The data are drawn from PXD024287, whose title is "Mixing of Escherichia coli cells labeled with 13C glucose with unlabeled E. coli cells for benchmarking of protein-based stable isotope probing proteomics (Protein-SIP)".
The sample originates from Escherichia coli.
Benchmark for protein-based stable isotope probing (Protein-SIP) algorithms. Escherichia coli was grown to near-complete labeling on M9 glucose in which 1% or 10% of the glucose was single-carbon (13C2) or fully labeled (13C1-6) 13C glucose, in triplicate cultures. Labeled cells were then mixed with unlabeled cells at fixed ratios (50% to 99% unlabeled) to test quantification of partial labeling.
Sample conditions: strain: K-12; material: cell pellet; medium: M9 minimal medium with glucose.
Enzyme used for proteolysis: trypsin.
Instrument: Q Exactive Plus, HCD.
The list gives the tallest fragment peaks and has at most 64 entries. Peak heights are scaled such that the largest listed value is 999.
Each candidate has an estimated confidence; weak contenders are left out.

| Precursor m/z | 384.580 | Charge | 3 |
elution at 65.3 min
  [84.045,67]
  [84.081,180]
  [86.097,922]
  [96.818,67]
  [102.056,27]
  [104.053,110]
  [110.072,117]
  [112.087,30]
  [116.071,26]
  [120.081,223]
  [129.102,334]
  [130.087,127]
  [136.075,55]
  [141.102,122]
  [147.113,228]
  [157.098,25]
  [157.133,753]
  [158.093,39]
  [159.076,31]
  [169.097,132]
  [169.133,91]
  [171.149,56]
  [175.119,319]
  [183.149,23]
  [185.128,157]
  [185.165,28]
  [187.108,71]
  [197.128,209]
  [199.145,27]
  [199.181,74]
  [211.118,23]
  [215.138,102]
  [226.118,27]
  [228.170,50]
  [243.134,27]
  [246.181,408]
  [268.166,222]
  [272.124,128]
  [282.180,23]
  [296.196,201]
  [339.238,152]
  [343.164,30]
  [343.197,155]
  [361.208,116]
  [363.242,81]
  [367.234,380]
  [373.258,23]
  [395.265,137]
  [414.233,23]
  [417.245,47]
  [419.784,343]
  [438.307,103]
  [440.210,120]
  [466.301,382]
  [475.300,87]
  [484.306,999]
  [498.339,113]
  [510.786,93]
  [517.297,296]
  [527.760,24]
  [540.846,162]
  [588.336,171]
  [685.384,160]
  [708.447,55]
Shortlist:
1. ALELARPLLR	99%
Modifications: none
Molecular formula: C52H94N16O13
Share of listed intensity explained: 41%
Cleavages seen: 6 of 9
Source protein: Apolipoprotein N-acyltransferase (lnt, Q8XBK2)
Taxon: Escherichia coli
Assignments:
484.306 → y8++
86.097 → Imm-L/I
157.133 → a2+
419.784 → y7++
175.119 → y1+
540.846 → y9++
185.128 → b2+
498.339 → y4+
475.300 → y8-H2O++
363.242 → y6++
84.045 → Imm-E-H2O
708.447 → y6-NH3+
158.093 → y1-NH3+
112.087 → Imm-R-NH3
102.056 → Imm-E
Likely interfering peptide: APVVVPAGVDVK [z=3] - y1+ 147.113, b2+ 169.097, y2+ 246.181, b3+ 268.166, y3+ 361.208, b4+ 367.234, b5+ 466.301, y5+ 517.297, y6+ 588.336, y7+ 685.384